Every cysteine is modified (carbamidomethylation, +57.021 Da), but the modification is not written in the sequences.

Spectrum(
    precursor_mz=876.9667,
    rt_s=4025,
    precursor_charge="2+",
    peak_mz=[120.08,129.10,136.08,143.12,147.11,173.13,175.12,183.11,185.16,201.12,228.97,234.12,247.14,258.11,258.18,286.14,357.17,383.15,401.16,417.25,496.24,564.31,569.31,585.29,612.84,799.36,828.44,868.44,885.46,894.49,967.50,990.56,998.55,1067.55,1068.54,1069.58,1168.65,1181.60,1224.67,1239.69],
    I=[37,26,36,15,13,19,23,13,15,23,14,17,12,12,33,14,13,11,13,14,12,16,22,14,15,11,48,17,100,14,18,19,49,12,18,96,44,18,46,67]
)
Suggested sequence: no confident match
Measured neutral mass: 1751.919 Da

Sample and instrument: Recorded for this sample: organism: Metallosphaera javensis and Candidatus Micrarchaeota ARM-1; material: whole cells; treatment: co-culture with symbiont ARM-1. The protease used was trypsin. Instrument: Orbitrap Exploris 480; fragmentation: HCD.